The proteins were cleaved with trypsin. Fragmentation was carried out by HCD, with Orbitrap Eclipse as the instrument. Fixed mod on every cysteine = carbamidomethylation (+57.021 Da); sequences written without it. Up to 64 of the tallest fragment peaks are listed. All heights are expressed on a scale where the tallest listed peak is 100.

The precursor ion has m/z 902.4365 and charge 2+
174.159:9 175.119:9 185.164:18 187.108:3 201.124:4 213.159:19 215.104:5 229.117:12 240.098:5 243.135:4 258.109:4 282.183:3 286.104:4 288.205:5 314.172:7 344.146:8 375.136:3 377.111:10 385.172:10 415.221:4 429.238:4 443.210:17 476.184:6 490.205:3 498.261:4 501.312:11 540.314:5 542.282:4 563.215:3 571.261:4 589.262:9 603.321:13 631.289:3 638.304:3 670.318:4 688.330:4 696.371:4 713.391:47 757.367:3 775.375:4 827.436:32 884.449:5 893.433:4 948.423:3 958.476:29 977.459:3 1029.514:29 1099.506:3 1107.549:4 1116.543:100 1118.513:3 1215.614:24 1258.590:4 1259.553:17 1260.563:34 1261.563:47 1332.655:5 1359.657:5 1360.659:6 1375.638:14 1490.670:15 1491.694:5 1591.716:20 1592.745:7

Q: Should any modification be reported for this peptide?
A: Nope.

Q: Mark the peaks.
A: 175.12 is y1 +R, 288.21 is y2 +L, 501.31 is y4 +NV, 713.39 is y6 +PD, 827.44 is y7 +N, 958.48 is y8 +M, 1029.51 is y9 +A, 1116.54 is y10 +S, 1215.61 is y11 +V, 1375.64 is y12 +C, 1490.67 is y13 +D, 1591.72 is y14 +T, 213.16 is b2 +LV, 429.24 is b4 +TD, 589.26 is b5 +C, 688.33 is b6 +V, 775.38 is b7 +S, 696.37 is y6-NH3, 1099.51 is y10-NH3, 571.26 is b5-H2O, 670.32 is b6-H2O, 185.16 is a2, 893.43 is prec-H2O++, 187.11 is internal VS, 201.12 is internal VT, 377.11 is internal TDC, 476.18 is internal VTDC

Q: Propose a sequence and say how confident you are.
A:
- LVTDCVSAMNPDNVLR [99%]

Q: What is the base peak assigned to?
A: The peak at m/z 1116.543 belongs to y10, i.e. the last 10 residues (SAMNPDNVLR), charge 1+.

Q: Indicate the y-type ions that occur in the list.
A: y1, y2, y4, y6, y7, y8, y9, y10, y11, y12, y13 and y14.

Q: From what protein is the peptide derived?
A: 3'(2'),5'-bisphosphate nucleotidase 1 (Bpnt1, A0A3L7HIE2), residues 217 to 232.

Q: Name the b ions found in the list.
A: b2, b4, b5, b6 and b7.